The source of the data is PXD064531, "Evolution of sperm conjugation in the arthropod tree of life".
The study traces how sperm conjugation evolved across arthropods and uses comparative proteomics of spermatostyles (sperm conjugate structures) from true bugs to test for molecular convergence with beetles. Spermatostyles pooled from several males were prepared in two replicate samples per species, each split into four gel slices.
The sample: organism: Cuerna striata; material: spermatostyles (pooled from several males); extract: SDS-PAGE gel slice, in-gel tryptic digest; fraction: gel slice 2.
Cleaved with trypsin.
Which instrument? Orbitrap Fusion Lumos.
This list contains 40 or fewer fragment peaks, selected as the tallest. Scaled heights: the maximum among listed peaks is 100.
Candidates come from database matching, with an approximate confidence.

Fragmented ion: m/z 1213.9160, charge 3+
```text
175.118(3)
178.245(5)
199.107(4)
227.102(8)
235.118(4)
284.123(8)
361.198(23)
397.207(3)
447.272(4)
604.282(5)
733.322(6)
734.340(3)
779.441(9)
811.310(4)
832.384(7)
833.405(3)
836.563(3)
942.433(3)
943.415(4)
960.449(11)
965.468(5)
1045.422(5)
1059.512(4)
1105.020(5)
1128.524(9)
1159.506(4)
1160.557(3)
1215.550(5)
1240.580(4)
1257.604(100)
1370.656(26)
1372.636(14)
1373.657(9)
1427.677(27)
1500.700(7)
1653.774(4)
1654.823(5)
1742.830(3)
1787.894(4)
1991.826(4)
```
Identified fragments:
- b12, 1427.677
- b11, 1370.656
- y2, 361.198
- y11, 1372.636
- y7, 960.449
- b9, 1128.524
- internal PE, 227.102
- internal GPE, 284.123
- y6, 832.384
- y12, 1500.700
- y5, 733.322
- y4, 604.282
- b8, 965.468
- internal PT, 199.107
- b21 2+, 1240.580
- internal PH, 235.118
- b4, 447.272
- y7-NH3, 943.415
- b14, 1653.774
- internal PEYEYE, 811.310
- y8, 1059.512
- y14, 1742.830
- y9, 1160.557
- internal ELGP, 397.207
- y7-H2O, 942.433
- y1, 175.118
Candidate: VLPHPEYEYELGPEIMEIQDPTVQVEQDWR [0.99]
PTMs: none
Mass error: +0.6 ppm
Matched intensity: 55%
Backbone bonds with an ion: 17 of 29